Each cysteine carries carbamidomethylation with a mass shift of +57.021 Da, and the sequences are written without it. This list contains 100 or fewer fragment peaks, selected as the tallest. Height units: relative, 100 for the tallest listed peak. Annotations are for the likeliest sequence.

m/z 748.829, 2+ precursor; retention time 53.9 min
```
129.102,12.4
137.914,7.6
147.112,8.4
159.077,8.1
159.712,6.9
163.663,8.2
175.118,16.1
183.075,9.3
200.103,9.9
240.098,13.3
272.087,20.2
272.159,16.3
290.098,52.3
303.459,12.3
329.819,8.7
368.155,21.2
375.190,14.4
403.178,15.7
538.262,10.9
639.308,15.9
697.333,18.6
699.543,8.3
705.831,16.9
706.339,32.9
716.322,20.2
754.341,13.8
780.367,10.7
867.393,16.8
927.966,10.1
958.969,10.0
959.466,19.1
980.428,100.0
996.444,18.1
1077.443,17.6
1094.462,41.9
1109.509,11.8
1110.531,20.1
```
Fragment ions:
- 175.118: y1
- 538.262: y4
- 639.308: y5
- 754.341: y6
- 980.428: y8
- 1094.462: y9
- 290.098: b3
- 403.178: b4
- 1077.443: y9-NH3
- 272.087: b3-H2O
Call: SSDINPEDTYEAR (confidence 0.99)
Modified residues: none; Elemental formula: C61H93N17O27; Explained intensity: 45%; Bond coverage: 7 of 12; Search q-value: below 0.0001; Source protein: Uncharacterized protein (BATR1942_17670, A0ABN3ZE94); Measured neutral mass: 1495.643 Da; Stretches of unproven order: S1-D3, P6-E7, Y10-A12

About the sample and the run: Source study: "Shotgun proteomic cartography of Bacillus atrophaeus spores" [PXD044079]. Sample species: Bacillus atrophaeus ATCC 9372. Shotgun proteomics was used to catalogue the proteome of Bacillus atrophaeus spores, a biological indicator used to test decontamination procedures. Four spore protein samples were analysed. Proteins were cut into peptides with trypsin. Instrument of acquisition: Q Exactive HF.